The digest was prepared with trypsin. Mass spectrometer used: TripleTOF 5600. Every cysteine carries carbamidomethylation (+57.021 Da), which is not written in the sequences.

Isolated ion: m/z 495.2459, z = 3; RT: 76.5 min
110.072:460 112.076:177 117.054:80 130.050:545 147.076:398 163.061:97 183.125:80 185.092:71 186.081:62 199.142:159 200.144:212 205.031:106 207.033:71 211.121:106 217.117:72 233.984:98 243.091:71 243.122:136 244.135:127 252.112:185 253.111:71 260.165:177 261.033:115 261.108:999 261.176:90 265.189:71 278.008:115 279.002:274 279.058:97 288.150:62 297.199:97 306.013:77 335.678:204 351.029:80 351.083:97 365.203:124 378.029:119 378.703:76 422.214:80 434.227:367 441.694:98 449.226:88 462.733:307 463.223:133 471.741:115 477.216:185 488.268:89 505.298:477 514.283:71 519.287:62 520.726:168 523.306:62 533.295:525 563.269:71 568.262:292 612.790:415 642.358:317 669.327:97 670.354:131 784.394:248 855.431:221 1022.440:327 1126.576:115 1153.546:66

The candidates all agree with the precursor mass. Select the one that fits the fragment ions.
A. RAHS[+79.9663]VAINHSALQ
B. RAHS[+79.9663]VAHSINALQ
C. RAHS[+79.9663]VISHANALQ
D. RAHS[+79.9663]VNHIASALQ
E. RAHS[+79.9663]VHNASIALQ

RAHS[+79.9663]VHNASIALQ, listed as E.

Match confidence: near certain, 99%
Peak assignments: 110.07 [Imm-H], 130.05 [y1-NH3], 147.08 [y1], 211.12 [b2-NH3], 252.11 [int(HN)], 260.17 [y2], 335.68 [b6-H3PO4 2+], 365.20 [b3], 434.23 [b4-H3PO4], 441.69 [b7 2+], 471.74 [b9-H3PO4 2+], 477.22 [b8 2+], 514.28 [y5-NH3], 520.73 [b9 2+], 533.30 [b5-H3PO4], 568.26 [b10-H2O 2+], 612.79 [b11 2+], 669.33 [b12 2+], 670.35 [b6-H3PO4], 784.39 [b7-H3PO4], 855.43 [b8-H3PO4], 1022.44 [b9-H2O], 1126.58 [b11-H3PO4], 1153.55 [b10]